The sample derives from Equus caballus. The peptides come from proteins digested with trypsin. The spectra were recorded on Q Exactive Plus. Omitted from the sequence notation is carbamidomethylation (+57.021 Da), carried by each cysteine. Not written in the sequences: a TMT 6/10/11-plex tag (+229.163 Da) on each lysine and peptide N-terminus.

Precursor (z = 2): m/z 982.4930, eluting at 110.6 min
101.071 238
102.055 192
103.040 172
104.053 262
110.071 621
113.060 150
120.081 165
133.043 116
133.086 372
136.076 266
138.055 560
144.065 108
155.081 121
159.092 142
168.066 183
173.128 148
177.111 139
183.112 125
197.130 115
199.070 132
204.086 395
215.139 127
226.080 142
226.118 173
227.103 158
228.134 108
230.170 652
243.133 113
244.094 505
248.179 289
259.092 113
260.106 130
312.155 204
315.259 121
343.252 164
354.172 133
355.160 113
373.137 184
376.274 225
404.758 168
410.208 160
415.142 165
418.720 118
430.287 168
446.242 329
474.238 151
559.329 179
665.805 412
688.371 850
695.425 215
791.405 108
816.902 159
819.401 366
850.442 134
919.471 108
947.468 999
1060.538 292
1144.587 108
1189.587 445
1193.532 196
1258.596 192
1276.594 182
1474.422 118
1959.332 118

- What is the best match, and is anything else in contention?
  * TDLEMQIESLNEELA, 0.99

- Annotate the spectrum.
  immonium Q 101.07, immonium E 102.06, immonium M 104.05, whole tag 230.17, b2+ 446.24, b3+ 559.33, b4+ 688.37, b5+ 819.40, a6+ 919.47, b6+ 947.47, b7+ 1060.54, b8+ 1189.59, b9-H2O+ 1258.60, y11+ 1276.59

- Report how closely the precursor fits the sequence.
  Error +2.8 ppm vs. calculated m/z 982.4902.

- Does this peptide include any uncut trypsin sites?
  None.